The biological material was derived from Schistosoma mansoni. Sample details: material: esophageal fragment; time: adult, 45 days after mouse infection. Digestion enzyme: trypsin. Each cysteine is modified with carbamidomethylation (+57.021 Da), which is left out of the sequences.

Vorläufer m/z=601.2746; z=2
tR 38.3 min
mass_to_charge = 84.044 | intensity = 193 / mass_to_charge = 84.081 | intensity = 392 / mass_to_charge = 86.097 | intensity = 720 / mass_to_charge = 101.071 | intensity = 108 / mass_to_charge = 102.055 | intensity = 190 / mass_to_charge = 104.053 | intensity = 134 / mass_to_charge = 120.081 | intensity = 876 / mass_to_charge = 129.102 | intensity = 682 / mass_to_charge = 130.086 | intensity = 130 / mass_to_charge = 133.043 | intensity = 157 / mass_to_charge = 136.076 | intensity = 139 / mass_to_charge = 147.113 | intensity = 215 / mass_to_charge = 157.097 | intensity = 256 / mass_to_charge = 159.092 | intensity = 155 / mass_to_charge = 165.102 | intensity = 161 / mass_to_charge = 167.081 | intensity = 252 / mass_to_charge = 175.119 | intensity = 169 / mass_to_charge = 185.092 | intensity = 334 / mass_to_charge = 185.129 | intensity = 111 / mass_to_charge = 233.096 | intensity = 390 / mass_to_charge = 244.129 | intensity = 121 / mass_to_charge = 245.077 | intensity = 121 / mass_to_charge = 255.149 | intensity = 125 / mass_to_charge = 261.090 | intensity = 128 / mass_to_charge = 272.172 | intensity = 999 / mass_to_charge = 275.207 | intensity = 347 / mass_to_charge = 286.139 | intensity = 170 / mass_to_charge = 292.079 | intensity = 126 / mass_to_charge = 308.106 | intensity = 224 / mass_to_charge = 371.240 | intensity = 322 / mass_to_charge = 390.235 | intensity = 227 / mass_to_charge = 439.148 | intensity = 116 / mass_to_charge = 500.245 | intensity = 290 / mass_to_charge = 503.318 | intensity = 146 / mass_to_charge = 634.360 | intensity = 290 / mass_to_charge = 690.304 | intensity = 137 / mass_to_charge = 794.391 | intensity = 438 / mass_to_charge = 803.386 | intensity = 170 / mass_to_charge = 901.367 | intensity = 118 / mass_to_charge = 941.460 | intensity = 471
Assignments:
m/z 147.113: y1 +K
m/z 275.207: y2 +K
m/z 390.235: y3 +D
m/z 503.318: y4 +I
m/z 634.360: y5 +M
m/z 794.391: y6 +C
m/z 941.460: y7 +F
m/z 261.090: b2 +EM
m/z 129.102: y1-H2O
m/z 130.086: y1-NH3
m/z 102.055: a1
m/z 233.096: a2
m/z 244.129: internal-DK
m/z 292.079: internal-CM
m/z 308.106: internal-FC
m/z 439.148: internal-MFC
m/z 84.044: imm E-H2O
m/z 84.081: imm K-NH3
m/z 86.097: imm L/I
m/z 104.053: imm M
m/z 120.081: imm F
m/z 133.043: imm C(cam)
Assignment: EMFCMIDKK (almost certain, 99%)
Chemical formula: C51H84N12O15S3
Monoisotopic mass: 1200.5341 Da
Bonds covered: 7 of 8
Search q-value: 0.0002
Protein: Putative calmodulin-3 (CaM-3) (G4VR86)
Protein positions: 8-16
Organism: Schistosoma mansoni
Observed mass: 1200.535 Da
Order not shown by the fragments: E1-M2